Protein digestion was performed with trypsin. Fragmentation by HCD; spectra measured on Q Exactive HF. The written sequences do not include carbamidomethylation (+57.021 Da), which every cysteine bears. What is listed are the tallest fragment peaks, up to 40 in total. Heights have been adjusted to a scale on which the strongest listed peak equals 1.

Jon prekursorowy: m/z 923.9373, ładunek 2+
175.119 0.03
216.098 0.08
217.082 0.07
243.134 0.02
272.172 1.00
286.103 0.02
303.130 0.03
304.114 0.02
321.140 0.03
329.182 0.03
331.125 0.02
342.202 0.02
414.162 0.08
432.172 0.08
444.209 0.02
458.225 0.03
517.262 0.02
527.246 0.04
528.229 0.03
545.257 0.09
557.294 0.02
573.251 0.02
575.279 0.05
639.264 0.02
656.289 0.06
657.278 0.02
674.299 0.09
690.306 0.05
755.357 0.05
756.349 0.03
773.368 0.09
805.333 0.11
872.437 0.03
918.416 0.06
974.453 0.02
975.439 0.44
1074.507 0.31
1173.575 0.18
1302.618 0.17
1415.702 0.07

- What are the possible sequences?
  TDSQLEVVGIN[Deamidated]DTSDPR
ID confidence: confident, 99%

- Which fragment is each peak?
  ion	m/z
y2	272.172
y9	975.439
y10	1074.507
y11	1173.575
y12	1302.618
y7	805.333
b7	773.368
b6	674.299
b5	545.257
b4	432.172
b4-H2O	414.162
SQ internal	216.098
y13	1415.702
b2	217.082
b6-H2O	656.289
y8	918.416
y5	575.279
y6	690.306
b7-H2O	755.357
b5-H2O	527.246
SQLE internal	458.225
SQL internal	329.182
y1	175.119
b8	872.437
b5-NH3	528.229
b7-NH3	756.349
b6-NH3	657.278
b3	304.114
a5	517.262
LE internal	243.134
LEV internal	342.202
DSQ internal	331.125
b3-H2O	286.103
DSQL internal	444.209

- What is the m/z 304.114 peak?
  The peak at m/z 304.114 comes from b3, that is, the first 3 residues (TDS), charge 1+.

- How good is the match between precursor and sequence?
  Taking 923.9369 as the calculated m/z, the error equals +0.4 ppm.